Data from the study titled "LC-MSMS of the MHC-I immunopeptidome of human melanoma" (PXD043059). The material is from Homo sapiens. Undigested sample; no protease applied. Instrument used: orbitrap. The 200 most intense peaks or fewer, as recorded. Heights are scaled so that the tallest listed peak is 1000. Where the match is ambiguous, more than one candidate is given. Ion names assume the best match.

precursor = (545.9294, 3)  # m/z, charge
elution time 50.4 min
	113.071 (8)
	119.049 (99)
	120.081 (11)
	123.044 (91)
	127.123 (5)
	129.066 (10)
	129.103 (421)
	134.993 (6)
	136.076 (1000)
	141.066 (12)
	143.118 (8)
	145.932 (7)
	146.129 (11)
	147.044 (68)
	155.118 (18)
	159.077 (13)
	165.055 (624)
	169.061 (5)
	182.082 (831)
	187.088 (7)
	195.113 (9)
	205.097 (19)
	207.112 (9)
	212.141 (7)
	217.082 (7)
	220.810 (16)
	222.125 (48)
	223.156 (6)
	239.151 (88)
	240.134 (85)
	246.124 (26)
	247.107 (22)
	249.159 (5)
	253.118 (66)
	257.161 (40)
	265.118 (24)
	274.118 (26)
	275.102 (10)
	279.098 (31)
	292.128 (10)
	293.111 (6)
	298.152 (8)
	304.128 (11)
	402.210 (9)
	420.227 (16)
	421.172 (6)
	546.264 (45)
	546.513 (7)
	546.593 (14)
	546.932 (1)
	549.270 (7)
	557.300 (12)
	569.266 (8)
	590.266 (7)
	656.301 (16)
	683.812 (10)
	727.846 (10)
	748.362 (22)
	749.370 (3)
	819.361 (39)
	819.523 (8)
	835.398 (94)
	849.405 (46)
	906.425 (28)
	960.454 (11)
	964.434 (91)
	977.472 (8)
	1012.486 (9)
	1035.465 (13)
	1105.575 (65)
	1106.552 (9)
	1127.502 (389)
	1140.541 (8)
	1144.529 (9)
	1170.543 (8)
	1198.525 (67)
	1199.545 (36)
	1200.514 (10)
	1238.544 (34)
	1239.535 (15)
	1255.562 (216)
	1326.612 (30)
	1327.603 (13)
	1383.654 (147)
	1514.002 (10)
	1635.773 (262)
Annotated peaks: 120.081 b2-H2O^2+ | 136.076 Imm-Y | 141.066 int SA-H2O | 159.077 int SA | 182.082 y1 | 217.082 int ES | 239.151 b2-H2O | 240.134 b2-NH3 | 253.118 y2 | 257.161 b2 | 265.118 int YE-CO | 275.102 int YE-H2O | 279.098 int YD | 292.128 int QY | 293.111 int YE | 402.210 b3-H2O | 420.227 b3 | 421.172 int QYE | 549.270 b4 | 683.812 b11-NH3^2+ | 727.846 b12^2+ | 1105.575 b9 | 1198.525 y10-H2O | 1199.545 y10-NH3 | 1383.654 b11 | 1635.773 prec
Candidates, best first:
- KQYESARIEYDAY | very likely
PTMs: none; Monoisotopic mass: 1634.7577 Da; Precursor error: +5.3 ppm; Explained intensity: 50%; Bonds covered: 6 of 12; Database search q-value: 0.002; Protein: Arfaptin-1 (ARFIP1, P53367); Residues: 258-270; Stretches of unproven order: K1-Q2, S5-E9, Y10-D11